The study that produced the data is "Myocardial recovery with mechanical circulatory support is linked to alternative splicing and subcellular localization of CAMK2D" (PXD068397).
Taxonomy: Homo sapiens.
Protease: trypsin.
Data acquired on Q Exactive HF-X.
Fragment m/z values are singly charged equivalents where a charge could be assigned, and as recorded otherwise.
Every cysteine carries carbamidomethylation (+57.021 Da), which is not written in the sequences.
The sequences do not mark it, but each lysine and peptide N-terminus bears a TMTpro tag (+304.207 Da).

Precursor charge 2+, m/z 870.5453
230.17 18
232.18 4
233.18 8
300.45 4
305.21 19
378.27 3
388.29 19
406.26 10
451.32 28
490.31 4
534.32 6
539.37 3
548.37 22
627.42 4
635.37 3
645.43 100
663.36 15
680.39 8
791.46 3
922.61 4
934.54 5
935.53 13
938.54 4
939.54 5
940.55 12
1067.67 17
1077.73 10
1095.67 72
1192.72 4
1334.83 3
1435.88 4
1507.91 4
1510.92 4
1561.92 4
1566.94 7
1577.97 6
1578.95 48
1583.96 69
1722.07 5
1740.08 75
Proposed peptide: TQEKPPK
Probability: 0.99
Also possible: none
PTMs: only the fixed ones
Calculated monoisotopic mass: 1739.0763 Da
Error: -0.1 ppm
Share of listed intensity explained: 60%
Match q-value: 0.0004
Species: Homo sapiens
Explained peaks: cleaved tag = 305.21; a1 = 378.27; b1 = 406.26; y1 = 451.32; b2 = 534.32; y4^2 = 539.37; y2 = 548.37; y3-H2O = 627.42; a3 = 635.37; y3 = 645.43; b3 = 663.36; a4 = 1067.67; y4 = 1077.73; b4 = 1095.67; b5 = 1192.72; y6 = 1334.83; precursor = 1740.08